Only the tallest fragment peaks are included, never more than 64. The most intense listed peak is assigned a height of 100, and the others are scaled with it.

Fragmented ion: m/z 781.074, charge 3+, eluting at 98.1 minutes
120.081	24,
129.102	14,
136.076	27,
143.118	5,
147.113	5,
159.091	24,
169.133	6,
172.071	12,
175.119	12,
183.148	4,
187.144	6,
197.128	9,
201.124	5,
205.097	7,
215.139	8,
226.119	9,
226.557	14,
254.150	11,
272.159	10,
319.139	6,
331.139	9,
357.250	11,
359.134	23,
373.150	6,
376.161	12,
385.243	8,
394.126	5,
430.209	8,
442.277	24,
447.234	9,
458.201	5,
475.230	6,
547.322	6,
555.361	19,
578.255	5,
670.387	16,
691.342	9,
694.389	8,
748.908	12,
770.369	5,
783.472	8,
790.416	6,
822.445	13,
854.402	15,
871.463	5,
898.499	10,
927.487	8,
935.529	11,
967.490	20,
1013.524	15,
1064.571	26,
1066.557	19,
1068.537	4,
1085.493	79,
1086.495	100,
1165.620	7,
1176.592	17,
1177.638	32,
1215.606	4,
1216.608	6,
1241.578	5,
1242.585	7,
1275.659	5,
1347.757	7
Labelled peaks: 175.119 y1+ +R | 442.277 y4+ +PLG | 555.361 y5+ +L | 670.387 y6+ +D | 783.472 y7+ +L | 898.499 y8+ +D | 1013.524 y9+ +D | 1176.592 y10+ +Y | 1275.659 y11+ +V | 854.402 b7+ | 967.490 b8+ +I | 1066.557 b9+ +V | 1165.620 b10+ +V | 394.126 int. YDD | 578.255 int. PHDDI | 691.342 int. PHDDII | 136.076 Y immonium
Candidate: YLPHDDIIVVYDDLDLPLGR
Confidence: 0.99
Modifications: none; Molecular formula: C108H165N25O33; Backbone bonds with an ion: 11 of 19; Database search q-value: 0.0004; Protein match: Peptidyl-tRNA hydrolase (pth, H9UBU9); Location: 68-87; Species: Fervidobacterium pennivorans
Likely interfering peptide: LTGIIEIQFGTTIR [z=2] - 215.139 b2+ | 272.159 b3+ | 385.243 b4+ | 547.322 y5+ | 694.389 y6+ | 822.445 y7+ | 935.529 y8+ | 1064.571 y9+ | 1347.757 y12+

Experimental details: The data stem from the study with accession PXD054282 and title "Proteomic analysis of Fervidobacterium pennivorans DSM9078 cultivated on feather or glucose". The biological material was derived from Fervidobacterium pennivorans DSM 9078. Experimental condition: strain: DSM 9078; genome: CP003260. The proteins had been digested by trypsin. Instrument for these spectra: Orbitrap Exploris 480.